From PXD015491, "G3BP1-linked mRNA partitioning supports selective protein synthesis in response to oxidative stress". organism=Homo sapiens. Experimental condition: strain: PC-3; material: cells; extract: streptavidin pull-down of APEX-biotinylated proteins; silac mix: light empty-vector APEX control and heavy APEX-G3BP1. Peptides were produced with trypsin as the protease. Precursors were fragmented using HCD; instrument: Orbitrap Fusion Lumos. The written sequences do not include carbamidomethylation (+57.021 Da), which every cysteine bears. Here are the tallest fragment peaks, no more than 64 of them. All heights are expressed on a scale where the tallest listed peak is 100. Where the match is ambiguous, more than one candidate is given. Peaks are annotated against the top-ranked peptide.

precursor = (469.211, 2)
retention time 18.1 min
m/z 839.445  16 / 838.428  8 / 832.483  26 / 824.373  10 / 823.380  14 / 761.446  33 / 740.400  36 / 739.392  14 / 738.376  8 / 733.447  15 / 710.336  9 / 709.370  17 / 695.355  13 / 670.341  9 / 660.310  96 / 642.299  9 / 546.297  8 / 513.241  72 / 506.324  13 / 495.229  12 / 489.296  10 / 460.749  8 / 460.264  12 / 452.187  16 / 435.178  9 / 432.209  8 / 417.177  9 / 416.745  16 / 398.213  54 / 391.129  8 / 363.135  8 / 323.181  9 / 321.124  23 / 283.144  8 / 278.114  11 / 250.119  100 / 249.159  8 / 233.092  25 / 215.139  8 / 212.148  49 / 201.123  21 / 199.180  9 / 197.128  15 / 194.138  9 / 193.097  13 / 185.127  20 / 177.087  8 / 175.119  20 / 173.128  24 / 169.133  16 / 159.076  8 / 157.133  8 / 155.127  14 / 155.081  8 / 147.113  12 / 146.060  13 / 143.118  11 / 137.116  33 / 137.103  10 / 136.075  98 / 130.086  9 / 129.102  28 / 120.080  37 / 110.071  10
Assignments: {"Imm-F": 120.08, "Imm-Y": 136.08, "y1-H2O": 137.12, "y1": 155.13, "y2-H2O": 194.14, "y2": 212.15, "a2": 250.12, "b2": 278.11, "y3-H2O": 323.18, "y4": 398.21, "y5-H2O": 495.23, "y5": 513.24, "y6-H2O": 642.30, "y6": 660.31, "y7": 823.38}
Top candidate: NYFDGEGK(+8)
Estimated confidence: very strong
Other candidates: -
Modified residues: a heavy SILAC label on K8
Molecular formula: C35[13C]6H56N8[15N]2O15
Share of listed intensity explained: 48%
Protein: Kinesin-like protein KIF23 (KIF23, Q02241)
Species: Homo sapiens
Precursor neutral mass: 936.407 Da